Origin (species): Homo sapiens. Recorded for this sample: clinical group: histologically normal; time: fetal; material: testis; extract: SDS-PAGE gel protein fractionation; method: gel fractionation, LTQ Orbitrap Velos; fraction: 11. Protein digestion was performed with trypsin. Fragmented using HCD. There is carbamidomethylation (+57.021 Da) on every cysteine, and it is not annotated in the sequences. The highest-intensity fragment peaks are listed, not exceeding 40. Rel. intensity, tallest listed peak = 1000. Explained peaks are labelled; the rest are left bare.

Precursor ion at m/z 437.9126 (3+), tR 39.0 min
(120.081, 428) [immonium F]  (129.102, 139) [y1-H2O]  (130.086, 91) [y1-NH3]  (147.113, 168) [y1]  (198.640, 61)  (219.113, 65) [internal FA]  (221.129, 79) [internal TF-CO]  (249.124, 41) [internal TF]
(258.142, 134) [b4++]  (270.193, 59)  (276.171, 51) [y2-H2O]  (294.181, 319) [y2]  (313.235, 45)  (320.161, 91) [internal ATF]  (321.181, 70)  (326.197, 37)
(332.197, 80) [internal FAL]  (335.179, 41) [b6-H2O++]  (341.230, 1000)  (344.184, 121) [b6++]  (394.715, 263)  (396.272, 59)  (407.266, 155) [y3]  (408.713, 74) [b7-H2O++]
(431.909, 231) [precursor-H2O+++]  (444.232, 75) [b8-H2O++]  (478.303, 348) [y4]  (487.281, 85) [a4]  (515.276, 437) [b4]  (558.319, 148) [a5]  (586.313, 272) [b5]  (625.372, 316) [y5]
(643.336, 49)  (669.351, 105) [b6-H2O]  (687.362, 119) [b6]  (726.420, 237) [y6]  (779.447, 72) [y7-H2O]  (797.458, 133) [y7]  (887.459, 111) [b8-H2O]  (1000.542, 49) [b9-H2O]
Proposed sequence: [+43.0058]-RLAMATFALFK
Certainty: 99%
Elemental formula: C61H98N16O14S
Monoisotopic mass: 1310.7169 Da
Precursor error: -0.7 ppm
Intensity explained: 75%
From protein: Steroid 17-alpha-hydroxylase/17,20 lyase (CYP17A1, P05093)
Protein's organism: Homo sapiens
Observed mass: 1310.716 Da